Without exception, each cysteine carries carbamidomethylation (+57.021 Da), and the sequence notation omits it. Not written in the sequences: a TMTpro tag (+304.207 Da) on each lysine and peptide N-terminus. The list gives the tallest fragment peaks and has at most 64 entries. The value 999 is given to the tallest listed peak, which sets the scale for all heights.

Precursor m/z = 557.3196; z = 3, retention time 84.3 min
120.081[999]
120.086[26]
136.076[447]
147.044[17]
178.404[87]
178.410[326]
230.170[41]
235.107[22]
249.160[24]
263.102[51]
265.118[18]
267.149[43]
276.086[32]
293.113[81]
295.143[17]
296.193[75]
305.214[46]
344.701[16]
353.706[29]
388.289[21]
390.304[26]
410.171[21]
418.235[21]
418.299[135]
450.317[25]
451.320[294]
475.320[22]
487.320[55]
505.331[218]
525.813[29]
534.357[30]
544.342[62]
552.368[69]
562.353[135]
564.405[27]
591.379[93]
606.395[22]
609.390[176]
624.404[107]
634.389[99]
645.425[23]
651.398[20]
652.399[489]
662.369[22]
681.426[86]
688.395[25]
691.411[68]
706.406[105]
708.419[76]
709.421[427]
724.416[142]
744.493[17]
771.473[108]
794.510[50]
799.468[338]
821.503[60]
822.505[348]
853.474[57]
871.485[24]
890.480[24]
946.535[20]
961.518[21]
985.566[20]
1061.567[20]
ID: LSFFFDGTK [near certain, 99%]
Protein: NFATC2-interacting protein (NFATC2IP, Q8NCF5) | Organism: Homo sapiens | Observed mass: 1668.937 Da | Residues whose order the peaks leave open: none
Annotation:
120.081[999] [imm. F]
120.086[26] [?]
136.076[447] [?]
147.044[17] [?]
178.404[87] [?]
178.410[326] [?]
230.170[41] [?]
235.107[22] [int. SF]
249.160[24] [?]
263.102[51] [int. FD]
265.118[18] [?]
267.149[43] [int. FF-CO]
276.086[32] [?]
293.113[81] [?]
295.143[17] [int. FF]
296.193[75] [y(3)-H2O 2+]
305.214[46] [intact tag]
344.701[16] [?]
353.706[29] [y(4)-H2O 2+]
388.289[21] [?]
390.304[26] [a(1)]
410.171[21] [int. FFD]
418.235[21] [?]
418.299[135] [b(1)]
450.317[25] [?]
451.320[294] [y(1)]
475.320[22] [?]
487.320[55] [b(2)-H2O]
505.331[218] [b(2)]
525.813[29] [?]
534.357[30] [y(2)-H2O]
544.342[62] [?]
552.368[69] [y(2)]
562.353[135] [?]
564.405[27] [?]
591.379[93] [y(3)-H2O]
606.395[22] [?]
609.390[176] [y(3)]
624.404[107] [a(3)]
634.389[99] [b(3)-H2O]
645.425[23] [?]
651.398[20] [?]
652.399[489] [b(3)]
662.369[22] [?]
681.426[86] [?]
688.395[25] [?]
691.411[68] [?]
706.406[105] [y(4)-H2O]
708.419[76] [?]
709.421[427] [?]
724.416[142] [y(4)]
744.493[17] [?]
771.473[108] [a(4)]
794.510[50] [?]
799.468[338] [b(4)]
821.503[60] [?]
822.505[348] [?]
853.474[57] [y(5)-H2O]
871.485[24] [y(5)]
890.480[24] [?]
946.535[20] [b(5)]
961.518[21] [?]
985.566[20] [?]
1061.567[20] [b(6)]

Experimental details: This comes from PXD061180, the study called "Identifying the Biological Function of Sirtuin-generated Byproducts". The biological material was derived from Homo sapiens. The sample: strain: HCT116; material: cell lysate; extract: soluble fraction after 48-58 °C heat gradient; multiplexed treatments: water control, O-acetyl-ADP-ribose, ADP-ribose, nicotinamide, NAD, AMP (1 mM each). The protease used was trypsin. The fragmentation method was HCD, and the measurements were made on Orbitrap Fusion Lumos.